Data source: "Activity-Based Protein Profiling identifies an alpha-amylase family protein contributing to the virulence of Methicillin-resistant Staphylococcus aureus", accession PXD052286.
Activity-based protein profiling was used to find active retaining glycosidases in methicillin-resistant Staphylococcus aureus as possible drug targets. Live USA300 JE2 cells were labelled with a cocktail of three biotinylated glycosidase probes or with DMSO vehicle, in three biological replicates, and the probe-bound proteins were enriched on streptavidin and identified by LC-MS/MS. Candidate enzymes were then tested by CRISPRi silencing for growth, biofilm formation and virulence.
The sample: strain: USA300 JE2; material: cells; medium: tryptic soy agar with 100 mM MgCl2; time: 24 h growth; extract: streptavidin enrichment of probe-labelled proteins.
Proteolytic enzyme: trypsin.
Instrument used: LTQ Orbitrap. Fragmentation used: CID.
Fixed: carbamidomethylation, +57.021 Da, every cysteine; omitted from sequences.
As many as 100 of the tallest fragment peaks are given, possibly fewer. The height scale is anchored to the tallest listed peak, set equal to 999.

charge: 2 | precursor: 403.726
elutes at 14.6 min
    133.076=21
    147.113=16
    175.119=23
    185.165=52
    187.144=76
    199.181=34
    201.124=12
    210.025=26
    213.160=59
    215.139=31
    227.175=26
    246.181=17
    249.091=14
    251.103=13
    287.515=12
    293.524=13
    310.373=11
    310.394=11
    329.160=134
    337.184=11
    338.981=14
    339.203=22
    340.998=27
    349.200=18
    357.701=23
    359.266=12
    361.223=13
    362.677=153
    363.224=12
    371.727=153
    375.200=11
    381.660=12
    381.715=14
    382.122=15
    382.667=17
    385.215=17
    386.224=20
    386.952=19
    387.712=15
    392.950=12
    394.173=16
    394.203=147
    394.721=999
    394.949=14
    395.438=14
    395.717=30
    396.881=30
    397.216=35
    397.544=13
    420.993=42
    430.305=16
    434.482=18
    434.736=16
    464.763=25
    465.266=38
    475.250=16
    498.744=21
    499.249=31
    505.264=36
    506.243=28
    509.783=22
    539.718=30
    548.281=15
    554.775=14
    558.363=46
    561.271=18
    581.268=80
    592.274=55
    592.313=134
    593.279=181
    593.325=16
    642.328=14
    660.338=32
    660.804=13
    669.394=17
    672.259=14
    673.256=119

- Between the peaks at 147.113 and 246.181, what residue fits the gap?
  A difference of 99.068 is observed; it matches valine (V), residue mass 99.068.

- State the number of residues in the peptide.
  Its length is 7 residues.

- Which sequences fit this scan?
  M[+15.9949]TQALVK
Assignment confidence: high

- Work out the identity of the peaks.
  y1 (147.113), y2 (246.181), b2 (249.091), y3 (359.266), p-64(2+) (371.727), p-18(2+) (394.721), y4 (430.305), y5 (558.363), b5 (561.271), b6-18 (642.328), b6 (660.338)